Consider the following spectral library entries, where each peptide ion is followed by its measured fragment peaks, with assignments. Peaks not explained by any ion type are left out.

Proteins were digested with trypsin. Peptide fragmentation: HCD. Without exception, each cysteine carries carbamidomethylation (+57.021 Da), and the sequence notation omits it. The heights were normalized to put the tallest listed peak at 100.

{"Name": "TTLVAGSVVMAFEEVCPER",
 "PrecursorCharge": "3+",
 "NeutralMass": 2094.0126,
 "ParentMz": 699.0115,
 "peaks": [[175.109, 24, "a2"], [175.119, 47, "y1"], [185.092, 15, "b2-H2O"], [203.085, 14, "MA internal"], [203.103, 29, "b2"], [277.118, 25, "FE internal"], [298.176, 42, "b3-H2O"], [316.187, 22, "b3"], [384.189, 22, "y3-NH3"], [401.215, 100, "y3"], [406.159, 13, "FEE internal"], [415.251, 24, "b4"], [561.245, 96, "y4"], [660.313, 66, "y5"], [711.401, 21, "b8-H2O"], [789.355, 65, "y6"], [828.481, 30, "b9"], [900.394, 14, "y7-H2O"], [918.398, 78, "y7"], [1030.563, 29, "b11"], [1065.466, 71, "y8"], [1136.506, 40, "y9"], [1267.551, 23, "y10"]]}
Estimated probability: 99%

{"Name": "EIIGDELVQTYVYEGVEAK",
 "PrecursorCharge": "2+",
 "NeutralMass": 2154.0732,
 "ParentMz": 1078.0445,
 "peaks": [[173.055, 16, "GD internal"], [215.138, 100, "a2"], [218.149, 20, "y2"], [230.112, 17, "QT internal"], [243.133, 60, "b2"], [286.138, 52, "IGD internal"], [302.096, 26, "GDE internal"], [329.179, 32, "y3-H2O"], [347.190, 25, "y3"], [350.132, 15, "YEG internal"], [415.180, 50, "IGDE internal"], [503.280, 34, "y5"], [510.254, 20, "b5-H2O"], [528.263, 21, "b5"], [632.318, 27, "y6"], [639.294, 22, "b6-H2O"], [657.304, 26, "b6"], [770.390, 18, "b7"], [795.382, 62, "y7"], [869.457, 32, "b8"], [894.450, 34, "y8"], [956.974, 26, "y17²⁺"], [997.515, 14, "b9"], [1057.515, 45, "y9"], [1158.558, 50, "y10"], [1286.617, 90, "y11"], [1385.688, 53, "y12"], [1498.775, 20, "y13"], [1499.780, 21, "y13+i"], [1799.859, 21, "y16"]]}
Estimated probability: 99%